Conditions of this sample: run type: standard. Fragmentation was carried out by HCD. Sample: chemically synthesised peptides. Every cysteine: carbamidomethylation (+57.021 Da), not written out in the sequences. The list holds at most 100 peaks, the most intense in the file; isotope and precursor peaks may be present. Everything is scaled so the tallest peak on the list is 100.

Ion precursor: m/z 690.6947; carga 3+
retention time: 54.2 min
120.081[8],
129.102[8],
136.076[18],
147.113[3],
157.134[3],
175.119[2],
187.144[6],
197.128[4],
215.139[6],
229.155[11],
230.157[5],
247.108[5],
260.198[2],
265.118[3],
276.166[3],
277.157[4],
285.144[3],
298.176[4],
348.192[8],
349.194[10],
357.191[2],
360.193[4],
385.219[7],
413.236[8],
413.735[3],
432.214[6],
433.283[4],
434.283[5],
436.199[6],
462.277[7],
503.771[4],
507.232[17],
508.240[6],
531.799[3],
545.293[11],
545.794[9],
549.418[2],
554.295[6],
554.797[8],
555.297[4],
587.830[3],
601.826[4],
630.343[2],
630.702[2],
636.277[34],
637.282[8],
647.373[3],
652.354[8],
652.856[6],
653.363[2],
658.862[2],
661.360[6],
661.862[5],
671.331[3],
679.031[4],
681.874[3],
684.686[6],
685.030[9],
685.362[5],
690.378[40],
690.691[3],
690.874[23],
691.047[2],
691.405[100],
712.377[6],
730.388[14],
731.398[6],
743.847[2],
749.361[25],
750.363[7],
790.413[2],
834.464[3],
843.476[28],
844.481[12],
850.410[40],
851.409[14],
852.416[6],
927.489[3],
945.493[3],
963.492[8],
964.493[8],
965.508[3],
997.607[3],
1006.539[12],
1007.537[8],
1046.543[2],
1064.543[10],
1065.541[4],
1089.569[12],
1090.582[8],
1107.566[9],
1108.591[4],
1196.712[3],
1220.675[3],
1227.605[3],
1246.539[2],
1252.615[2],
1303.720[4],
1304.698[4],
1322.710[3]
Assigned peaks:
175.119	y1
276.166	y2
436.199	y3
507.232	y4
636.277	y5
749.361	y6
850.410	y7
963.492	y8
1064.543	y9
1227.605	y10
385.219	b3
730.388	b6
843.476	b7
1006.539	b8
503.771	b8++
554.295	b9++
1220.675	b10
661.360	b11++
712.377	b6-H2O
413.236	b7-H2O++
1089.569	b9-H2O
545.293	b9-H2O++
601.826	b10-H2O++
1304.698	b11-NH3
652.354	b11-H2O++
684.686	precursor-H2O+++
690.691	precursor+++
187.144	internal TL-CO
197.128	internal TL-H2O
215.139	internal TL
247.108	internal YT-H2O
265.118	internal YT
277.157	internal LY
120.081	immonium F
136.076	immonium Y
413.735	b7-H2O++ iso1
508.240	y4 iso1
545.794	b9-H2O++ iso1
554.797	b9++ iso1
555.297	b9++ iso2
637.282	y5 iso1
652.856	b11-H2O++ iso1
653.363	b11-H2O++ iso2
661.862	b11++ iso1
731.398	b6 iso1
750.363	y6 iso1
844.481	b7 iso1
851.409	y7 iso1
852.416	y7 iso2
964.493	y8 iso1
1007.537	b8 iso1
1065.541	y9 iso1
Proposed peptides:
#1 RLDPFTLYTLTLEACTR (confidence 0.99)
Monoisotopic mass: 2069.0616 Da | Precursor neutral mass: 2069.062 Da | Order not shown by the fragments: R1-D3, P4-T6